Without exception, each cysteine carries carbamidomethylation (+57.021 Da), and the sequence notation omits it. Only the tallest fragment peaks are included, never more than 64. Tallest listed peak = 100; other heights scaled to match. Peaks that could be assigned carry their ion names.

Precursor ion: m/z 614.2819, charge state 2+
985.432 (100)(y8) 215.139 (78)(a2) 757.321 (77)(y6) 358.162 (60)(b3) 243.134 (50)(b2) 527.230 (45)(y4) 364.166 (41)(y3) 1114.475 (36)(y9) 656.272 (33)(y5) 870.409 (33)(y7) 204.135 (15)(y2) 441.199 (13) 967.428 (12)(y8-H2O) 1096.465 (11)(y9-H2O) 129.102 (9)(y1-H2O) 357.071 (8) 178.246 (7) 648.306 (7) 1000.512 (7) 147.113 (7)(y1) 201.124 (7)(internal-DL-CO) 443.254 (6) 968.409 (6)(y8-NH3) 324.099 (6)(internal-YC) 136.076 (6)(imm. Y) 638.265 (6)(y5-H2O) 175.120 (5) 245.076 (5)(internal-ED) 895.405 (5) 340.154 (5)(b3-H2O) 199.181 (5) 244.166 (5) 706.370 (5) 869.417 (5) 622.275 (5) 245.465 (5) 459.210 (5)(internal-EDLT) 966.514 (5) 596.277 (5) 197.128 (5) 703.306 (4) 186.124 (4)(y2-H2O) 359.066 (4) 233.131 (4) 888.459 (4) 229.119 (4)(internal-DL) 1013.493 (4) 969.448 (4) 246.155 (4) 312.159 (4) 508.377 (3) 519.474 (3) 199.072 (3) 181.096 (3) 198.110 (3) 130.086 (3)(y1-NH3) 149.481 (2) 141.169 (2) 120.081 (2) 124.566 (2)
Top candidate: LEDLTEYCGK
Conf.: confident, 99%
Also possible: nothing close
Modifications: only the fixed ones | Elemental formula: C52H82N12O20S | Theoretical neutral mass: 1226.5489 Da | Mass error: +0.3 ppm | Matched intensity: 80% | Cleavages seen: 9 of 9 | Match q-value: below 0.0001 | Precursor neutral mass: 1226.549 Da | Order not shown by the fragments: none

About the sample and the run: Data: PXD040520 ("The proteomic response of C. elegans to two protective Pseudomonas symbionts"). The sample originates from Caenorhabditis elegans. Sample details: material: whole body; genotype: wild type; treatment: Escherichia coli OP50 (control); time: 12 h post L4 (young adult); medium: peptone-free medium plates. Enzyme: trypsin. MS2 spectra: HCD, acquired on Orbitrap Fusion Lumos.